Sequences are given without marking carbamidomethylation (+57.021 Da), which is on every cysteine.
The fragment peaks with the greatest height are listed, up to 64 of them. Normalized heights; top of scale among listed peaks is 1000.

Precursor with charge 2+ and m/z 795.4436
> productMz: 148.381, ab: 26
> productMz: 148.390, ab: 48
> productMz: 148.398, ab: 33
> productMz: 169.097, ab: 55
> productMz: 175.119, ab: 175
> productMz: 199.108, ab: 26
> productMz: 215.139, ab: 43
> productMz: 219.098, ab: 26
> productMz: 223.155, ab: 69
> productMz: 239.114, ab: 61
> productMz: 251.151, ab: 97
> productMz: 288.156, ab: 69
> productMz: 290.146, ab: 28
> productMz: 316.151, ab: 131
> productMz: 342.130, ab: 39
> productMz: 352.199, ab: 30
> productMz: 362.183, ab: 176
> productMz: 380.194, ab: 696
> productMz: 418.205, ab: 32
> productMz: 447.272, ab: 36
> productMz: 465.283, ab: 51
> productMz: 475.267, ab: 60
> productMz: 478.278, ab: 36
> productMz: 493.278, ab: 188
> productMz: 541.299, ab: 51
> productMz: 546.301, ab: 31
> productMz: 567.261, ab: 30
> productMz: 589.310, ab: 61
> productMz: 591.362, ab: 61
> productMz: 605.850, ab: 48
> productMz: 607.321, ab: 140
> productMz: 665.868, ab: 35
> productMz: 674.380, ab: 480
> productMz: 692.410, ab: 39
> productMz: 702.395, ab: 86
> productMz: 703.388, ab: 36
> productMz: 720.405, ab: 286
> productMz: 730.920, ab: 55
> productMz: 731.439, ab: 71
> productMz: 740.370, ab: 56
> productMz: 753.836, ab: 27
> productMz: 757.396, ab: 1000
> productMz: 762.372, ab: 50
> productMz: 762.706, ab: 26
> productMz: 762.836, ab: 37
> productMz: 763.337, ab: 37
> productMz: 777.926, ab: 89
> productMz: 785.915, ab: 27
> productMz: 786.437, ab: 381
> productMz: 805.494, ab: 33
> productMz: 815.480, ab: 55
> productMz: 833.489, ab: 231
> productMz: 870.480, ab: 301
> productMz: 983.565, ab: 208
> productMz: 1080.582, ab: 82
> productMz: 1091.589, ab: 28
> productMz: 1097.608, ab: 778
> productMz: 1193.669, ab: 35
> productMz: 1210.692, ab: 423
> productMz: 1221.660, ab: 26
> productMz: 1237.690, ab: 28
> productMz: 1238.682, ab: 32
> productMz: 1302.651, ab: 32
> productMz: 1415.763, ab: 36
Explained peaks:
175.119: y1
215.139: a2
223.155: internal LH-28
251.151: internal LH
290.146: y2
352.199: a3
362.183: b3-18
380.194: b3
418.205: y3
465.283: a4
475.267: b4-18
478.278: internal LHIN
493.278: b4
546.301: y4
589.310: b5-18
605.850: y10(2+)
607.321: b5
665.868: y11-17(2+)
674.380: y11(2+)
692.410: a6
702.395: b6-18
720.405: b6
730.920: y12(2+)
740.370: y6-17
757.396: y6
786.437: precursor-18(2+)
805.494: a7
815.480: b7-18
833.489: b7
870.480: y7
983.565: y8
1080.582: y9-17
1097.608: y9
1193.669: y10-17
1210.692: y10
1415.763: b12
Putative peptide: ELHINIIPNKQDR
Confidence: tentative
Next best: ELHINLIPNKQDR - tentative
Observed mass: 1588.873 Da

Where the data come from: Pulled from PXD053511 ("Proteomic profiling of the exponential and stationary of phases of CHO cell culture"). The material is from Cricetulus griseus. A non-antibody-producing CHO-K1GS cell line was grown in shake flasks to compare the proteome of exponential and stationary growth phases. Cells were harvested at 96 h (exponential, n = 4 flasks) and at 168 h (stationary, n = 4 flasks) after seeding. The sample: strain: CHO-K1GS (non-antibody producing); material: cell pellet; medium: CD FortiCHO with 4 mM L-glutamine; treatment: cycloheximide before harvest; dose: 100 µg/ml for 5 min; time: 96 h (exponential phase). The digesting enzyme was trypsin. The instrument in this experiment was Orbitrap Eclipse; ions were fragmented by HCD.